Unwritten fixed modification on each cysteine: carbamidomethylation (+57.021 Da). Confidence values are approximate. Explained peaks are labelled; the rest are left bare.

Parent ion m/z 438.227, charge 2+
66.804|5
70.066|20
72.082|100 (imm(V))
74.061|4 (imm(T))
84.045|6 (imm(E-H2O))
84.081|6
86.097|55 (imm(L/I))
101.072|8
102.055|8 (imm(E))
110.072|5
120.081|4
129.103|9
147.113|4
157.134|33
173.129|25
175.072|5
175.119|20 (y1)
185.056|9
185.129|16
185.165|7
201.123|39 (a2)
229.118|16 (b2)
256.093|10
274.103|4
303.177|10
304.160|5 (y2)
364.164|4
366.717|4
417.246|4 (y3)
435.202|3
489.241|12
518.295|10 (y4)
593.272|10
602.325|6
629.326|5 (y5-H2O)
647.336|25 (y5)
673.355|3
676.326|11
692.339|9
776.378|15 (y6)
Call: VEETLER
Assignment confidence: very high, 99%
Modifications: none
Chemical formula: C36H62N10O15
Calculated mass: 874.4396 Da
Backbone bonds with an ion: 6 of 6
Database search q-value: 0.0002
Source protein: Hydrolase, haloacid dehalogenase-like family (MXAN_0034, Q1DGA6)
Protein's organism: Myxococcus xanthus
Precursor neutral mass: 874.439 Da

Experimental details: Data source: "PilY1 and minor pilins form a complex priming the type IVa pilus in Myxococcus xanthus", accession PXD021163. The sample is from Myxococcus xanthus DK 1622. Recorded for this sample: strain: DK1622 derivative. Protein digestion was performed with trypsin. Instrument = Q Exactive.